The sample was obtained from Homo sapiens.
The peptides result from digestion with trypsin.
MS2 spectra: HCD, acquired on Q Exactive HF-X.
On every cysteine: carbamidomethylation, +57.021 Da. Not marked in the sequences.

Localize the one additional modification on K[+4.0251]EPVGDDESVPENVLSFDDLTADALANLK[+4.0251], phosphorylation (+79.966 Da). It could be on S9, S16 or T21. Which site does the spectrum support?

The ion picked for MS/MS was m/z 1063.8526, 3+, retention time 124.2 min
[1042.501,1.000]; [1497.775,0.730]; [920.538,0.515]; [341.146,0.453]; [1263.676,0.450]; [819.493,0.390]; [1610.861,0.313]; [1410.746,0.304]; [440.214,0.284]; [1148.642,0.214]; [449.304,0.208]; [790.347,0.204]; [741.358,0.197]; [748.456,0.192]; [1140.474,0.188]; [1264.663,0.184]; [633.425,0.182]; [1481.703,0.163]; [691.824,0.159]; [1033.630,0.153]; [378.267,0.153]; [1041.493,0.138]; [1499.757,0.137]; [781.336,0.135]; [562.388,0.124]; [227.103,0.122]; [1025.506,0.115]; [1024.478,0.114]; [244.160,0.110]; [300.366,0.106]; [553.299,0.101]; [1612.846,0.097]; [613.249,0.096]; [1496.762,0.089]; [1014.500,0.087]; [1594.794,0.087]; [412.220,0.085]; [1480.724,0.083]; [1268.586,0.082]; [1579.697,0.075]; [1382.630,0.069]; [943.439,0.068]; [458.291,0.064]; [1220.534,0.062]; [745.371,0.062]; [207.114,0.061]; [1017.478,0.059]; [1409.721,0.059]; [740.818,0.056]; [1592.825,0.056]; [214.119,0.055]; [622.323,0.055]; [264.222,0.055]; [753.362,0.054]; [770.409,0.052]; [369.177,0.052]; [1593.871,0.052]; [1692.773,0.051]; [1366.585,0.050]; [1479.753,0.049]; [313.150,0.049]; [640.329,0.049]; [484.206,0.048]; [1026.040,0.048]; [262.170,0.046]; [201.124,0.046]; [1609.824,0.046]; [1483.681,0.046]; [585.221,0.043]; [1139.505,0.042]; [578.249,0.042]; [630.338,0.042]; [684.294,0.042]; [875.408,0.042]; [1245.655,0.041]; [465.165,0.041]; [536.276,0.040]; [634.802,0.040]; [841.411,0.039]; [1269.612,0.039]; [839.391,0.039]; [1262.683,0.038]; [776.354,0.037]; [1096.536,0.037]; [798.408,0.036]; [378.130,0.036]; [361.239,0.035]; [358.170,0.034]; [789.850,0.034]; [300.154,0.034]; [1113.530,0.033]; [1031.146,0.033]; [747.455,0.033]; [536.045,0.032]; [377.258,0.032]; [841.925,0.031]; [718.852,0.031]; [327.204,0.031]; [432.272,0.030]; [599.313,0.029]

Modification at S9 explains b14²⁺ at 790.347, y14 at 1497.775 and y15 at 1610.861; modification at S16 does not. Supporting ion data: y9 at 920.538, y12 at 1263.676 and y14 at 1497.775. Fit: S9, not T21. The site turns out to be S9: K[+4.0251]EPVGDDES[+79.9663]VPENVLSFDDLTADALANLK[+4.0251].

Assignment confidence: confident, 99%
Assignments: internal LS at 201.12, internal NV at 214.12, internal EP at 227.10, b2-H2O at 244.16, b2 at 262.17, y2 at 264.22, internal DAL at 300.15, internal NVL at 327.20, internal PEN at 341.15, y3-NH3 at 361.24, internal PVGD at 369.18, internal FDD at 378.13, y3 at 378.27, y4-NH3 at 432.27, internal VPEN at 440.21, y4 at 449.30, b4 at 458.29, internal SFDD at 465.17, internal PVGDD at 484.21, internal PENVL at 553.30, y5 at 562.39, internal PVGDDE at 613.25, b6 at 630.34, y6 at 633.43, b12-H3PO4²⁺ at 634.80, internal PENVLS at 640.33, b13-H3PO4²⁺ at 691.82, b13²⁺ at 740.82, b14-H3PO4²⁺ at 741.36, b7 at 745.37, y7 at 748.46, b14-H2O²⁺ at 781.34, b14²⁺ at 790.35, y8 at 819.49, b16-H3PO4²⁺ at 841.41, y9 at 920.54, b9-H3PO4 at 943.44, y10 at 1033.63, b10-H3PO4 at 1042.50, b10 at 1140.47, y11 at 1148.64, y12-H2O at 1245.66, y12 at 1263.68, b12-H3PO4 at 1268.59, b12 at 1366.59, b13-H3PO4 at 1382.63, y13 at 1410.75, y14-H2O at 1479.75, b14-H3PO4 at 1481.70, y14 at 1497.78, b14 at 1579.70, b15-H3PO4 at 1594.79, y15 at 1610.86, b15 at 1692.77